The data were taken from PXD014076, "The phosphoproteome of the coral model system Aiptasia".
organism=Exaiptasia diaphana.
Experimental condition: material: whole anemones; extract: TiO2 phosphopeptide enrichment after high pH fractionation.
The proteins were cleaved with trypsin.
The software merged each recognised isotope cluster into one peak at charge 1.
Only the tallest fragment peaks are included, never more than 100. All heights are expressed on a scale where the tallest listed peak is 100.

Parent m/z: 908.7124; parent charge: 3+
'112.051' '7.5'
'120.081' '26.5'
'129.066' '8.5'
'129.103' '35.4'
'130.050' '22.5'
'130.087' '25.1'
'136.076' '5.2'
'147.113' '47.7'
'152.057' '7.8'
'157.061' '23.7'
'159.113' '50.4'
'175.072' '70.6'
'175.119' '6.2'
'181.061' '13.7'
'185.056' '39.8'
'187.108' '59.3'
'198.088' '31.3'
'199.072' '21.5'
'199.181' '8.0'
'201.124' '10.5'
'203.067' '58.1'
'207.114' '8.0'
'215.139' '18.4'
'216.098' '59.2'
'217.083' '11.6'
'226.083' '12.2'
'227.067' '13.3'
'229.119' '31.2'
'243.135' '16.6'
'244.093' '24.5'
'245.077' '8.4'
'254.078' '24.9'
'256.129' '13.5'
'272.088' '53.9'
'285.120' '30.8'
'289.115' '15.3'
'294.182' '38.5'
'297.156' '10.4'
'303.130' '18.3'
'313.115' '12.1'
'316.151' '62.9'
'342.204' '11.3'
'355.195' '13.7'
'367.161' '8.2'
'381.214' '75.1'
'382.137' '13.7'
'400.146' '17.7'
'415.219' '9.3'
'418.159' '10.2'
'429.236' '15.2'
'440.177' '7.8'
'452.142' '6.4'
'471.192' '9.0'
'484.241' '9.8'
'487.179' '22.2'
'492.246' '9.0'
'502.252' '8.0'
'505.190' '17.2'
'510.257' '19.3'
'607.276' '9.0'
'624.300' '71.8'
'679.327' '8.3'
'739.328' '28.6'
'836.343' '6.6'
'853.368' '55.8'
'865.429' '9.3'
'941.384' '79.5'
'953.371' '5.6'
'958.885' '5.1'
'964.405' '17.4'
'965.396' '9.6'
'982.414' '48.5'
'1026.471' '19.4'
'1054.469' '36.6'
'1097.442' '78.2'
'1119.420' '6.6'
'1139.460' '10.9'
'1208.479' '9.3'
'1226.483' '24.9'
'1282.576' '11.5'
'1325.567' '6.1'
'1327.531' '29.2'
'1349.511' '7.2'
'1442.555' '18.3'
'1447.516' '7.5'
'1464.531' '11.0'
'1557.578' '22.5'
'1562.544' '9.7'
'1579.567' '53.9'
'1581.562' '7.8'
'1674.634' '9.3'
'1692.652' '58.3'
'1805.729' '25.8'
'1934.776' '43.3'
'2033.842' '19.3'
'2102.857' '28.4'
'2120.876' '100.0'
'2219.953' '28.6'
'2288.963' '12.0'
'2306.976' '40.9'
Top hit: DSSQSVSVEIIDDTEDENDNESFK and a sodium ion in place of a proton (+21.982 Da), position not fixed by the fragments
Confidence: probable, 90%
Other possibilities: none
Species: Exaiptasia diaphana | Measured neutral mass: 2723.115 Da
Explained peaks:
mz,ion
120.081,imm F
129.103,y1-H2O
130.087,y1-NH3
147.113,y1
159.113,internal-SV-CO
175.072,a2
185.056,b2-H2O
187.108,internal-SV
198.088,internal-SQ-H2O
199.072,internal-DT-H2O
201.124,internal-ID-CO
203.067,b2
216.098,internal-SQ
217.083,internal-DT
226.083,internal-EN-H2O
227.067,internal-ED-H2O
229.119,internal-ID
244.093,internal-EN
245.077,internal-ED
272.088,b3-H2O
285.120,internal-SSQ-H2O
294.182,y2
303.130,internal-SSQ
342.204,internal-IID
381.214,y3
400.146,b4-H2O
418.159,b4
487.179,b5-H2O
492.246,y4-H2O
505.190,b5
510.257,y4
607.276,y5-NH3
624.300,y5
739.328,y6
836.343,y7-NH3
853.368,y7
941.384,b9
958.885,y16-H2O^2+
964.405,y8-H2O
982.414,y8
1026.471,a10
1054.469,b10
1097.442,y9
1208.479,y10-H2O
1226.483,y10
1282.576,b12
1327.531,y11
1442.555,y12
1557.578,y13
1934.776,y16
2033.842,y17
2102.857,y18-H2O
2120.876,y18
2219.953,y19
2288.963,y20-H2O
2306.976,y20